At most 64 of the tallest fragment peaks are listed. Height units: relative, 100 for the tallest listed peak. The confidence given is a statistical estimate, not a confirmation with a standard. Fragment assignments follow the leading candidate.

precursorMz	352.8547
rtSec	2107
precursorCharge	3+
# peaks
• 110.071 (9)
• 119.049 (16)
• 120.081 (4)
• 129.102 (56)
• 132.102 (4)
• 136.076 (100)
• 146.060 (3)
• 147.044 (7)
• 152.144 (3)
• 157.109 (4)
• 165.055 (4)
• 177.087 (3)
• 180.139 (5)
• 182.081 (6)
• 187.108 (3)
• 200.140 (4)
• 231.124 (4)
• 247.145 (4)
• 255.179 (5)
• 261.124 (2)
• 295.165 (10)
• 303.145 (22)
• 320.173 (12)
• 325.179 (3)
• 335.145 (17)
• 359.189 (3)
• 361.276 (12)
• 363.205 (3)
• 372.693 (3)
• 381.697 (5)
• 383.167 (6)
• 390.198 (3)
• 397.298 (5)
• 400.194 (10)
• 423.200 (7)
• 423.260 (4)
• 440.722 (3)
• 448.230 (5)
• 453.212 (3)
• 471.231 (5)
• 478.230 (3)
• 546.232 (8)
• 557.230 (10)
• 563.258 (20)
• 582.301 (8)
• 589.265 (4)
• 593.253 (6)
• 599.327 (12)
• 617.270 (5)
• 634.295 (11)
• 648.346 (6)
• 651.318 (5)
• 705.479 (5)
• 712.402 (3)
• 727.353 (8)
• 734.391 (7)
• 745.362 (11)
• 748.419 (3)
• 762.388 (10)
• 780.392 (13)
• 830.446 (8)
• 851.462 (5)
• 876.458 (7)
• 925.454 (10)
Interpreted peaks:
| m/z | ion |
|---|---|
| 132.102 | y1 |
| 295.165 | y2 |
| 423.260 | y3 |
| 320.173 | b2 |
| 448.230 | b3 |
| 563.258 | b4 |
| 634.295 | b5 |
| 762.388 | b6 |
| 381.697 | b6^2 |
| 925.454 | b7 |
| 876.458 | y7-NH3 |
| 303.145 | b2-NH3 |
| 546.232 | b4-NH3 |
| 617.270 | b5-NH3 |
| 745.362 | b6-NH3 |
| 372.693 | b6-H2O^2 |
| 734.391 | a6 |
| 200.140 | internal AK |
| 363.205 | internal AKY |
| 400.194 | internal RQD |
| 471.231 | internal RQDA |
| 478.230 | internal DAKY |
| 136.076 | Imm-Y |
Leading candidate: YRQDAKYL
Conf.: confident, 99%
Also possible: none in contention
Chemical formula: C48H73N13O14
Theoretical neutral mass: 1055.5400 Da
Matched intensity: 48%
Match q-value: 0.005
From protein: Vesicle-trafficking protein SEC22b (SEC22B, O75396)
Location: 180-187
Organism: Homo sapiens
Residues the ladder does not order: Y1-R2

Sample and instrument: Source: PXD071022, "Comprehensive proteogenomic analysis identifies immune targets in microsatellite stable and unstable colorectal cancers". Sample origin: Homo sapiens. The sample: material: primary tumor tissue (colon); clinical group: colorectal adenocarcinoma; extract: HLA class I peptides (W6/32 immunoprecipitation). Prep note: protease digestion skipped. Measured on Orbitrap Ascend.